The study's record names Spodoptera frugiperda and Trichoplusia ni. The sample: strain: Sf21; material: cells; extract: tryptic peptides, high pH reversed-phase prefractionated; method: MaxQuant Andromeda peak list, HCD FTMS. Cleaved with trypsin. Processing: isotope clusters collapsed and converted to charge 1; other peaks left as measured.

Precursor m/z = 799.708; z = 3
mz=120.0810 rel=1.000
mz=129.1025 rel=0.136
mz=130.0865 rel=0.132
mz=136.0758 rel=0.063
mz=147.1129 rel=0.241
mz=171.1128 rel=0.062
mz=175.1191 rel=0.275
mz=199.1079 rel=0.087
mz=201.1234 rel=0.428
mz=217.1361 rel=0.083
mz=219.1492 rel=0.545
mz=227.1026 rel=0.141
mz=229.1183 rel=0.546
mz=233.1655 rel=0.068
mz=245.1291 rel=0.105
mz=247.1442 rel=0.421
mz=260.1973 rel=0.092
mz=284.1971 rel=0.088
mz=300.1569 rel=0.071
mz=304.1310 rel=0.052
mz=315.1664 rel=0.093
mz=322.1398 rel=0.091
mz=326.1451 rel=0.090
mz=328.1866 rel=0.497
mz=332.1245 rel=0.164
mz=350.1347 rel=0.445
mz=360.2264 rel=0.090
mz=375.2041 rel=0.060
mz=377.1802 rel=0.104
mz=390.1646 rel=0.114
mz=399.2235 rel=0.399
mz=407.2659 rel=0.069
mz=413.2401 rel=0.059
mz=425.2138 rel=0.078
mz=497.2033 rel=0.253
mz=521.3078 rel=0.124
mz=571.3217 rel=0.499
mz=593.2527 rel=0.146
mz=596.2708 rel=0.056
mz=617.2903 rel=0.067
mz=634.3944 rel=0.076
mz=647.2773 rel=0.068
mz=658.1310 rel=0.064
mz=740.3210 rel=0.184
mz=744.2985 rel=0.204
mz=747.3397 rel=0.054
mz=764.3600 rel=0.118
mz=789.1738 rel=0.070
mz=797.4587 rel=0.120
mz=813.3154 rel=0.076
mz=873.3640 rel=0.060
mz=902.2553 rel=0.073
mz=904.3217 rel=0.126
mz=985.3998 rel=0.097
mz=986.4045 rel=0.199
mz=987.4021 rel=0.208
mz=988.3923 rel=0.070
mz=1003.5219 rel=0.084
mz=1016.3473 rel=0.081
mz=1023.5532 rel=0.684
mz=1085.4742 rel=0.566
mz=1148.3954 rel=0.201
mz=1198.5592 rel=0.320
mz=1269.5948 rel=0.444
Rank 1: VFIMDNC[+57.0215]EDLIPEYLNFIK plus an aluminium ion in place of three protons (+23.958 Da), site not determined [fairly confident, 90%]
Interpreted peaks: 147.1129 [y1], 260.1973 [y2], 407.2659 [y3], 521.3078 [y4], 634.3944 [y5], 797.4587 [y6], 1023.5532 [y8], 247.1442 [b2], 360.2264 [b3], 744.2985 [b6], 904.3217 [b7], 1148.3954 [b9], 129.1025 [y1-H2O], 130.0865 [y1-NH3], 1016.3473 [b8-NH3], 219.1492 [a2], 375.2041 [LNF internal], 390.1646 [PEY internal], 617.2903 [PEYLN internal], 764.3600 [PEYLNF internal], 120.0810 [immonium F], 136.0758 [immonium Y]